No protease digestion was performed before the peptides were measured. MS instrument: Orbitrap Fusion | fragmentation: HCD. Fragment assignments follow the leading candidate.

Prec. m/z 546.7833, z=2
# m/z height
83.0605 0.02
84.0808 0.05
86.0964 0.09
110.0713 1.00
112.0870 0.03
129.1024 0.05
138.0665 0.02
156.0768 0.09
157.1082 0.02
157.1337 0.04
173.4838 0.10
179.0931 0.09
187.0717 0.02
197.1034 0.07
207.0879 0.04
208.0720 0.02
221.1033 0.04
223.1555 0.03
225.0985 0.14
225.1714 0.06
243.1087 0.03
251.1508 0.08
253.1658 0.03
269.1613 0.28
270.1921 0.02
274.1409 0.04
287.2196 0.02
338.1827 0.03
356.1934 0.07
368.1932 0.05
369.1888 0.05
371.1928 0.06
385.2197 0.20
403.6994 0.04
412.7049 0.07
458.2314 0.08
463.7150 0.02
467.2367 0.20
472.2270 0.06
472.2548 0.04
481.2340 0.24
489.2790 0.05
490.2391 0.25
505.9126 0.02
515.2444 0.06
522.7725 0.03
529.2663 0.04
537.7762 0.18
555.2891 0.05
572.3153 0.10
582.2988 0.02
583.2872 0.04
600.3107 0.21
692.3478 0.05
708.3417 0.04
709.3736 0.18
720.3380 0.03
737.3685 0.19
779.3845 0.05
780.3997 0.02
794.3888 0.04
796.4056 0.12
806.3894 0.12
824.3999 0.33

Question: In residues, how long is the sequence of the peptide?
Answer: Residue count: 9.

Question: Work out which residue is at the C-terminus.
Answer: Leucine or isoleucine, i.e. L/I.

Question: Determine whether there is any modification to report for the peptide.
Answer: No, none.

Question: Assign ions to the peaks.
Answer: 269.16 = y2 +HL; 356.19 = y3 +S; 708.34 = y6 +SQH; 270.19 = b2 +RL; 385.22 = b3 +D; 472.25 = b4 +S; 600.31 = b5 +Q; 737.37 = b6 +H; 369.19 = b6++; 824.40 = b7 +S; 412.70 = b7++; 481.23 = b8++ +H; 251.15 = y2-H2O; 338.18 = y3-H2O; 253.17 = b2-NH3; 368.19 = b3-NH3; 582.30 = b5-H2O; 583.29 = b5-NH3; 720.34 = b6-NH3; 806.39 = b7-H2O; 403.70 = b7-H2O++; 472.23 = b8-H2O++; 572.32 = a5; 709.37 = a6; 796.41 = a7; 537.78 = prec-H2O++; 197.10 = HS-CO internal; 207.09 = HS-H2O internal; 225.10 = HS internal; 86.10 = imm L/I; 110.07 = imm H; 112.09 = imm R-NH3

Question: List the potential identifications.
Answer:
1. RLDSQHSHL	0.99

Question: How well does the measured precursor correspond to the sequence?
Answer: The error is +4.4 ppm relative to the theoretical m/z of 546.7809.